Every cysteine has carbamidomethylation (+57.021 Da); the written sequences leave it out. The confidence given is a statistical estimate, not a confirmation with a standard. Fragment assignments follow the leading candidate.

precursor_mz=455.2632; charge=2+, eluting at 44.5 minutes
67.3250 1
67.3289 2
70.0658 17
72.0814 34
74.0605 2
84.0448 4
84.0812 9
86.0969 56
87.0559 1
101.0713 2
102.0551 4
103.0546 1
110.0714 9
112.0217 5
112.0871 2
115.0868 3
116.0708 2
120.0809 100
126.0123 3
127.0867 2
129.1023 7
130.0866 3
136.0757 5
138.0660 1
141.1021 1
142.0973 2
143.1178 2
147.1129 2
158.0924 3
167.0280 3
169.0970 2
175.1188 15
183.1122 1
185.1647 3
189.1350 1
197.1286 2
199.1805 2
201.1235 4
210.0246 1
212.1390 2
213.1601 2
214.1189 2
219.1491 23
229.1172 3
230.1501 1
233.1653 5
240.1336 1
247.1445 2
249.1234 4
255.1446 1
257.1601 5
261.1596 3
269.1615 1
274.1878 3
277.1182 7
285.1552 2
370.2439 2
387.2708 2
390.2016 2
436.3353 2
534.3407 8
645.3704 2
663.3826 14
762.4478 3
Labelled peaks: y_1 = 175.1188; y_2 = 274.1878; y_3 = 387.2708; y_4 = 534.3407; y_5 = 663.3826; y_6 = 762.4478; b_2 = 247.1445; y_1-NH3 = 158.0924; y_2-NH3 = 257.1601; y_3-NH3 = 370.2439; y_5-H2O = 645.3704; a_2 = 219.1491; int(LV-CO) = 185.1647; int(VE-CO) = 201.1235; int(LV) = 213.1601; int(VE) = 229.1172; int(FL-CO) = 233.1653; int(EF-CO) = 249.1234; int(FL) = 261.1596; int(EF) = 277.1182; int(EFL) = 390.2016; imm(V) = 72.0814; imm(E-H2O) = 84.0448; imm(L/I) = 86.0969; imm(E) = 102.0551; imm(R-NH3) = 112.0871; imm(F) = 120.0809
Call: FVEFLVR
Estimated confidence: 99%
Modified residues: none
Molecular formula: C45H68N10O10
Precursor error: -0.2 ppm
Explained intensity: 75%
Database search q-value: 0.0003
Neutral mass: 908.512 Da

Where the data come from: Digestion enzyme: trypsin. Precursors were fragmented using HCD.